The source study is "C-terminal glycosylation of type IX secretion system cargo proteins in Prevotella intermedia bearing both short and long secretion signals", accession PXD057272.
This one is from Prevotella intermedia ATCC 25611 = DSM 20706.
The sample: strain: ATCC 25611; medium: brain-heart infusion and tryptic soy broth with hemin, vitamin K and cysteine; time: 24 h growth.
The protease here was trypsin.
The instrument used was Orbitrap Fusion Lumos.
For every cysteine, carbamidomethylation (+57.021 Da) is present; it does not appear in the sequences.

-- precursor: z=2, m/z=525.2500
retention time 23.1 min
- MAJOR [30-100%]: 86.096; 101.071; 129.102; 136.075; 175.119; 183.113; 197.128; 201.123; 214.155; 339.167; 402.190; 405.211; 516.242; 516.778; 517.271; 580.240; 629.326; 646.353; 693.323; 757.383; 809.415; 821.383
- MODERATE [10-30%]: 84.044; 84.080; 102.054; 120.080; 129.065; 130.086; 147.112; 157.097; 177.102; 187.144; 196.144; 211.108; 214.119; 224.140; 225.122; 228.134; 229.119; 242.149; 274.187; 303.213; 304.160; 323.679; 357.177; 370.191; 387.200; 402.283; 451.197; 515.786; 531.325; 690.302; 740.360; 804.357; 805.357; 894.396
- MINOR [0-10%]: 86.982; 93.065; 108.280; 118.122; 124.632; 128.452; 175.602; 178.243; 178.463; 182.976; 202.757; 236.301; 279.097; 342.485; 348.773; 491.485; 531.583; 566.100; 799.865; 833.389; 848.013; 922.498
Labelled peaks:
| m/z | ion |
|---|---|
| 175.119 | y(1) |
| 304.160 | y(2) |
| 451.197 | y(3) |
| 580.240 | y(4) |
| 693.323 | y(5) |
| 821.383 | y(6) |
| 229.119 | b(2) |
| 357.177 | b(3) |
| 387.200 | y(3)-CH4SO |
| 629.326 | y(5)-CH4SO |
| 757.383 | y(6)-CH4SO |
| 804.357 | y(6)-NH3 |
| 402.190 | y(6)-H2O(2+) |
| 211.108 | b(2)-H2O |
| 339.167 | b(3)-H2O |
| 102.054 | a(1) |
| 201.123 | a(2) |
| 516.242 | p-H2O(2+) |
| 84.044 | imm(E-H2O) |
| 86.096 | imm(L/I) |
| 101.071 | imm(Q) |
| 805.357 | y(6)-NH3+i |
What it could be: {"EVQIEM[Oxidation]ER": "99%"}
Elemental formula: C42H72N12O17S | Mass error: -0.4 ppm | Matched intensity: 38% | Residues whose order the peaks leave open: E1-V2
Probable second peptide in the scan: QIYDEVKR (2+, m/z 525.78): b(2) 242.149, y(2) 303.213, y(3) 402.283, b(3) 405.211, y(4) 531.325, y(5) 646.353, y(6) 809.415, y(7) 922.498